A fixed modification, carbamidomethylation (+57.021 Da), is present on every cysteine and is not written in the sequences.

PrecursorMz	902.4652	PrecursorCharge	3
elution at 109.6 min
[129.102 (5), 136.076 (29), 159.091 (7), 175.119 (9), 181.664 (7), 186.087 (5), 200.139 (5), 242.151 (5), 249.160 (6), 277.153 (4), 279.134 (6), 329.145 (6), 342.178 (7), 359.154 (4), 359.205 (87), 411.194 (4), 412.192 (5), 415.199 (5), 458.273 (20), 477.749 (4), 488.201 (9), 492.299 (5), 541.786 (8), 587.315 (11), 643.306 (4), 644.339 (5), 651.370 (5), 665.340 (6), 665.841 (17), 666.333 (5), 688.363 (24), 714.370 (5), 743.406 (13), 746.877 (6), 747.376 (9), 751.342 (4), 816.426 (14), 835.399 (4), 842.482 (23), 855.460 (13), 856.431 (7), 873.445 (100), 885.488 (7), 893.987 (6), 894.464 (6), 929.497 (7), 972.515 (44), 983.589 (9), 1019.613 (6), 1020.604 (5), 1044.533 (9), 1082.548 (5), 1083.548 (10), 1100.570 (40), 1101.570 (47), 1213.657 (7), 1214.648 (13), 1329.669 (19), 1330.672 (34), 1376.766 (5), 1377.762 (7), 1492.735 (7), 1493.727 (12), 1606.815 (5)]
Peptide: KTVWEVVSDGLDYIQVGQTEVPSR 99%
PTMs: none; Elemental formula: C120H189N31O40; Mass error: +1.1 ppm; Bonds covered: 18 of 23; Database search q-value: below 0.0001; From protein: Energy-dependent translational throttle protein EttA (ettA, P9WQK3); Protein's organism: Mycobacterium tuberculosis; Order not shown by the fragments: K1-E5, P22-S23
Peak assignments: Imm-Y = 136.076; Imm-W = 159.091; y1 = 175.119; int(GQ) = 186.087; int(IQ) = 242.151; int(YI-CO) = 249.160; int(YI) = 277.153; y3-NH3 = 342.178; int(QTE) = 359.154; y3 = 359.205; int(VWE) = 415.199; y4 = 458.273; y9-H2O^2 = 477.749; y10-H2O^2 = 541.786; y5 = 587.315; b5 = 644.339; b12^2 = 665.340; y6 = 688.363; b6 = 743.406; b13^2 = 746.877; b13^2 13C = 747.376; y7 = 816.426; b7 = 842.482; y8 = 873.445; b8 = 929.497; y9 = 972.515; b9 = 1044.533; y10-H2O = 1082.548; b10-H2O = 1083.548; y10 = 1100.570; b10 = 1101.570; y11 = 1213.657; b11 = 1214.648; b12 = 1329.669; b13 = 1492.735; b13 13C = 1493.727

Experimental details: This sample is of Mycobacterium tuberculosis H37Rv origin. The digestion used trypsin. Measurements were performed with Orbitrap Eclipse as the instrument.